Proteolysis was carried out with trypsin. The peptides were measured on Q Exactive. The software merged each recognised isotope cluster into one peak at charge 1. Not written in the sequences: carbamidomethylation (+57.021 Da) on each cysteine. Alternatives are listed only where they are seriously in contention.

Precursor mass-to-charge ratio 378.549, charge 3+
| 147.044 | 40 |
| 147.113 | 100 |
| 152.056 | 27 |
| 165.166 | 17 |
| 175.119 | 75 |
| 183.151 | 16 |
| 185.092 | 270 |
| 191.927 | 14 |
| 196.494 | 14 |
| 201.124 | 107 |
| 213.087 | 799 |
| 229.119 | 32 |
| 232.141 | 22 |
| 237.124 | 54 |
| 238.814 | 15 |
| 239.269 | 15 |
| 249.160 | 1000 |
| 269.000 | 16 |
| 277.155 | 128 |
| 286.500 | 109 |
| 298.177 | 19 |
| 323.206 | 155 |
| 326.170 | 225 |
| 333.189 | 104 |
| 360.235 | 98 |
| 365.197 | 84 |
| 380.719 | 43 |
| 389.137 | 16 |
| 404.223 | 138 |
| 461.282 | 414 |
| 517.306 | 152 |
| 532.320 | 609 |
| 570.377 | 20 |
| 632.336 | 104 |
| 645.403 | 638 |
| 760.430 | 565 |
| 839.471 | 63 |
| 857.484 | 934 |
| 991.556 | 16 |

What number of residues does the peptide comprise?
A total of 10 residues.

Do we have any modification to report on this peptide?
Modifications to report: none.

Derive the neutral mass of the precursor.
1132.625 Da, which is the difference m/z − 1.00728 multiplied by 3.

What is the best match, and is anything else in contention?
YLPDLATGRK
Probability: 99%

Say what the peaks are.
147.113 -> y1+, 185.092 -> internal PD-CO, 201.124 -> internal DL-CO, 213.087 -> internal PD, 229.119 -> internal DL, 249.160 -> a2+, 277.155 -> b2+, 286.500 -> y8+++, 323.206 -> y6++, 326.170 -> internal LPD, 360.235 -> y3+, 380.719 -> y7++, 461.282 -> y4+, 532.320 -> y5+, 645.403 -> y6+, 760.430 -> y7+, 839.471 -> y8-H2O+, 857.484 -> y8+